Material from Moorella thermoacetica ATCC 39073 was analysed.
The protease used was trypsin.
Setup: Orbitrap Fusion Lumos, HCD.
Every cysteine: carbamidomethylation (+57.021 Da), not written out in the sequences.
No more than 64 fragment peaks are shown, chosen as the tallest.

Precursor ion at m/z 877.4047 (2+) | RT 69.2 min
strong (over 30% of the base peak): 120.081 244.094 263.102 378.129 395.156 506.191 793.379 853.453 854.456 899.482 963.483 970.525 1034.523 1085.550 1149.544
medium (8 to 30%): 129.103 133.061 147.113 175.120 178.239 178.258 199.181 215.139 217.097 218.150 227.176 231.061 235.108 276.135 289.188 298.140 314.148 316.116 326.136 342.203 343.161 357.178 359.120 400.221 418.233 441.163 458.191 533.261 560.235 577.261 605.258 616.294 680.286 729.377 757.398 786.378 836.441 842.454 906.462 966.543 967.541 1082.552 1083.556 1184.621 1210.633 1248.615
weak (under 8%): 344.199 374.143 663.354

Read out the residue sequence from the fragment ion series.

Precursor m/z 877.4047 at 2+ works out to 1752.795 Da neutral mass.

Series: y; read from: C-terminus; start: water plus a proton (19.018):
y1 147.113: +128.095 = K
y2 218.150: +71.037 = A
y3 289.188: +71.038 = A
y4 418.233: +129.045 = E
y5 533.261: +115.028 = D
y6 680.286: +147.025 = M(+15.99)
y7 793.379: +113.093 = L/I
y8 906.462: +113.083 = L/I
y9 963.483: +57.021 = G
y10 1034.523: +71.040 = A
y11 1149.544: +115.021 = D
y12 1248.615: +99.071 = V
Step from the last y ion to MH+: 505.19 = an unread stretch

b series read N-terminus first; origin at a proton (1.007):
b2 263.102: +262.095 = perhaps D + F, or M + M (order unknown)
b3 378.129: +115.027 = D
b4 506.191: +128.062 = Q
b5 605.258: +99.067 = V

Sequence with mass gaps: (262.095 Da)DQVDAGLLM(+15.99)DEAAK. Read L as L or I.

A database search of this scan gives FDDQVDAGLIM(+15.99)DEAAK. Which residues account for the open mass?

262.095 = FD (calculated 262.095)
Whole peptide: calculated 1752.788 Da, measured 1752.795.

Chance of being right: 99%
Assignments: Imm-F (120.081), y1-H2O (129.103), y1 (147.113), y2 (218.150), a2 (235.108), int(DAG) (244.094), b2 (263.102), y3 (289.188), int(DEA) (316.116), int(DQV) (343.161), int(DAGL) (357.178), int(DDQ) (359.120), b3 (378.129), y4-H2O (400.221), y4 (418.233), int(DDQV) (458.191), b4 (506.191), y5 (533.261), a5 (577.261), b5 (605.258), y12-NH3 2+ (616.294), y6 (680.286), y7-CH4SO (729.377), y7 (793.379), y9-CH4SO (899.482), y8 (906.462), y9 (963.483), y10-CH4SO (970.525), y10 (1034.523), y11-CH4SO (1085.550), y11 (1149.544), y12-CH4SO (1184.621), y12 (1248.615)